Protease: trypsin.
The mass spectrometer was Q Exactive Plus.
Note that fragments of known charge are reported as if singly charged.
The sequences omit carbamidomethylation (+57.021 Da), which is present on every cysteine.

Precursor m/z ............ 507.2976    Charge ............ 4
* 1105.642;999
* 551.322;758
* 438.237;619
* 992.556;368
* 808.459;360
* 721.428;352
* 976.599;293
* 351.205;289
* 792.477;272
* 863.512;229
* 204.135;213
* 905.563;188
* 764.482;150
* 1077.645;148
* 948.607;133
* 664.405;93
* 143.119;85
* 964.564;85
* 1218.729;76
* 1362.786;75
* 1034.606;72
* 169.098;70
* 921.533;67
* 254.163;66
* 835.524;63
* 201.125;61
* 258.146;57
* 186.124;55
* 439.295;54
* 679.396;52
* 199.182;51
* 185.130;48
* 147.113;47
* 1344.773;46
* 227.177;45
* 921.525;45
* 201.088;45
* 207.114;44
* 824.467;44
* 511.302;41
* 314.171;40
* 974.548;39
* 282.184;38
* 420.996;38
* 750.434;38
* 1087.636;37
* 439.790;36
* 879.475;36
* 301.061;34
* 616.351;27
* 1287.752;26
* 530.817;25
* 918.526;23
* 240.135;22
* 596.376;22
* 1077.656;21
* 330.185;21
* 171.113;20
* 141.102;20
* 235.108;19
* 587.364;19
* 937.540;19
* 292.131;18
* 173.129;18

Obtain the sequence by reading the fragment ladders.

In neutral form, the 4+ precursor at m/z 507.2976 has a mass of 2025.161 Da.

Reading from the C-terminal end, the y series starts at water plus a proton (19.018):
y1 147.113: +128.095 = K
y2 204.135: +57.022 = G
y3 351.205: +147.070 = F
y4 438.237: +87.032 = S
y5 551.322: +113.085 = L/I
y6 664.405: +113.083 = L/I
y7 721.428: +57.023 = G
y8 808.459: +87.031 = S
From the end of the y ladder to the whole peptide (MH+): 1217.71 = a gap, left open

The b ions, taken from the N-terminus, build up from a proton (1.007):
b2 254.163: +253.156 = a gap, perhaps P + R
b4 511.302: +257.139 = a gap, perhaps E + K, or R + T
b6 679.396: +168.094 = a gap, perhaps A + P
b7 792.477: +113.081 = L/I
b8 905.563: +113.086 = L/I
b9 976.599: +71.036 = A
b10 1105.642: +129.043 = E
b11 1218.729: +113.087 = L/I
b13 1362.786: +144.057 = a gap, perhaps G + S

The steps fix {253.156}{257.139}{168.094}LLAELSGLLSFGK, where a mass stands for residues that they leave open. Read L as L or I.

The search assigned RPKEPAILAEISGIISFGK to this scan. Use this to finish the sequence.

RP accounts for the 253.156 gap (calc. 253.154).
KE accounts for the 257.139 gap (calc. 257.138).
PA accounts for the 168.094 gap (calc. 168.090).
Calculated mass 2025.162 Da; observed 2025.161 Da.

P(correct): 0.99
Fragment assignments:
- 147.11: y1+ +K
- 204.14: y2+ +G
- 351.21: y3+ +F
- 438.24: y4+ +S
- 551.32: y5+ +I
- 664.41: y6+ +I
- 721.43: y7+ +G
- 808.46: y8+ +S
- 254.16: b2+ +RP
- 511.30: b4+ +KE
- 679.40: b6+ +PA
- 792.48: b7+ +I
- 905.56: b8+ +L
- 976.60: b9+ +A
- 1105.64: b10+ +E
- 1218.73: b11+ +I
- 1362.79: b13+ +SG
- 186.12: y2-H2O+
- 1087.64: b10-H2O+
- 1287.75: b12-H2O+
- 1344.77: b13-H2O+
- 764.48: a7+
- 948.61: a9+
- 1077.65: a10+
- 141.10: internal-PA-CO
- 143.12: internal-GI-CO
- 169.10: internal-PA
- 171.11: internal-GI
- 173.13: internal-IS-CO
- 185.13: internal-AI
- 199.18: internal-IL-CO
- 201.09: internal-AE
- 201.13: internal-IS
- 207.11: internal-SF-CO
- 227.18: internal-IL
- 235.11: internal-SF
- 240.14: internal-KE-H2O
- 258.15: internal-KE
- 282.18: internal-PAI
- 292.13: internal-SFG
- 314.17: internal-LAE